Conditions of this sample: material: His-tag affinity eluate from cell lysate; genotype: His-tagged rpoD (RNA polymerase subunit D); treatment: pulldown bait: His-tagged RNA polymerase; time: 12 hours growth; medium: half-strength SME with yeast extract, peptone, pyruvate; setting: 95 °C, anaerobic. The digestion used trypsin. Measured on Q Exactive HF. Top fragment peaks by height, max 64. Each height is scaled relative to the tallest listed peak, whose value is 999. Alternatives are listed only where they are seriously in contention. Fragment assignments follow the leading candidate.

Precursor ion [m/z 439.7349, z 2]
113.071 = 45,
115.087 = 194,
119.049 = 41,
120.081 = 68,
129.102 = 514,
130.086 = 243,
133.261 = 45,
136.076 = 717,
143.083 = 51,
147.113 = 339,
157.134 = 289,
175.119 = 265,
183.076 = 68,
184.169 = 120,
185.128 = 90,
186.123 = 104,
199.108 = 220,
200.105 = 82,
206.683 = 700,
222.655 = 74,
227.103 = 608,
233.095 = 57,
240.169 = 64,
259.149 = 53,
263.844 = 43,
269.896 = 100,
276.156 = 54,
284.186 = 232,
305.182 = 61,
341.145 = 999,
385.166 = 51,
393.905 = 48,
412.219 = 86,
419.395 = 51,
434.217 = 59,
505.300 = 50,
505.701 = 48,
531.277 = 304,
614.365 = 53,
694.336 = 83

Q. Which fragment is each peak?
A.
y1+: 147.11
y2+: 276.16
y4+: 434.22
y5+: 531.28
y6+: 694.34
b2+: 185.13
y1-H2O+: 129.10
y1-NH3+: 130.09
a2+: 157.13
imm. Y: 136.08

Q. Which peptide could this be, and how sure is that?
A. LAYPSAEK
Confidence in the match: 0.98

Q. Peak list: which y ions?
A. y1, y2, y4, y5 and y6.

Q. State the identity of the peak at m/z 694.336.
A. You are looking at y6+ at m/z 694.336, which corresponds to the last 6 residues (YPSAEK), charge 1+.